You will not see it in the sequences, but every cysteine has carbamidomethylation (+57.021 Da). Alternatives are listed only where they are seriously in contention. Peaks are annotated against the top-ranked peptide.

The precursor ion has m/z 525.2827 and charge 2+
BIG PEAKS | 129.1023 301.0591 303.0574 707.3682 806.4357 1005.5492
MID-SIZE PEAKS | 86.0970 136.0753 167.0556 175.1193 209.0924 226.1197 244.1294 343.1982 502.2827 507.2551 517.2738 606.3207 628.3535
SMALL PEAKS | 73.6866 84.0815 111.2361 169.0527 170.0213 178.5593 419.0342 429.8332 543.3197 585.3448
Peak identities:
mz,ion
175.1193,y1 +R
507.2551,y5
606.3207,y6 +V
707.3682,y7 +T
806.4357,y8 +V
244.1294,b2 +DK
343.1982,b3 +V
543.3197,b5 +TV
226.1197,b2-H2O
84.0815,Imm-K-NH3
Hits:
#1 DKVTVTSGSR 0.99
Mods: none
Theoretical neutral mass: 1048.5513 Da
Backbone bonds with an ion: 5 of 9
Observed mass: 1048.551 Da

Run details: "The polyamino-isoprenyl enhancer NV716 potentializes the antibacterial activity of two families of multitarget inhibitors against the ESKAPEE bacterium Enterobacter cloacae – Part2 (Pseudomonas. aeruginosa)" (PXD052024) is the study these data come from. organism=Pseudomonas aeruginosa BWHPSA046. Sample conditions: strain: PAO1; material: total cell lysate; extract: streptavidin enrichment of desthiobiotin-clicked proteins. Protein cleavage by trypsin. Instrument used: Q Exactive Plus. Note that fragments of known charge are reported as if singly charged.